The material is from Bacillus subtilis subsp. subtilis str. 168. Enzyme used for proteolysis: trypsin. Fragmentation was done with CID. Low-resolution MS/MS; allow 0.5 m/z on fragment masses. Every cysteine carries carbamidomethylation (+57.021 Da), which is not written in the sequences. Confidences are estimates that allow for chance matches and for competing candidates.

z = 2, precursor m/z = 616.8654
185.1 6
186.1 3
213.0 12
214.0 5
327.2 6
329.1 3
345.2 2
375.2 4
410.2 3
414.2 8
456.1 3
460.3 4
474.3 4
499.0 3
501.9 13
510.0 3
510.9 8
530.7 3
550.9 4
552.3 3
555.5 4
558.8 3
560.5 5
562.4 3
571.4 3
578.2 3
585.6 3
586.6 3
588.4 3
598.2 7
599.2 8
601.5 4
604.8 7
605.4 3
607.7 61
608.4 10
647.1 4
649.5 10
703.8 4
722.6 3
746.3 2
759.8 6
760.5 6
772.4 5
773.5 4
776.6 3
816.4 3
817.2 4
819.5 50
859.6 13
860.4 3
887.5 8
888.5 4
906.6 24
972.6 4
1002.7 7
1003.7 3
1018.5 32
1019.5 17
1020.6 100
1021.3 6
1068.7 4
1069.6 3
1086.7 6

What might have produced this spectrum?
IVNSPTFTIIK
Assignment confidence: firm

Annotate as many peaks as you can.
185.1 is a2 | 213.0 is b2 | 327.2 is b3 | 410.2 is y7(2+) | 414.2 is b4 | 474.3 is y4 | 501.9 is y9-H2O(2+) | 607.7 is precursor-H2O(2+) | 722.6 is y6 | 819.5 is y7 | 906.6 is y8 | 1002.7 is y9-H2O | 1020.6 is y9 | 1068.7 is b10-H2O | 1086.7 is b10

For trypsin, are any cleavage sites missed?
Zero missed sites.

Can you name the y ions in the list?
y4, y6, y7, y8 and y9.

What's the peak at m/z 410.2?
m/z 410.2: y7(2+), the last 7 residues (PTFTIIK), charge 2+.

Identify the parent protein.
tRNA threonylcarbamoyladenosine biosynthesis protein TsaE (tsaE, O05515), residues 57 to 67.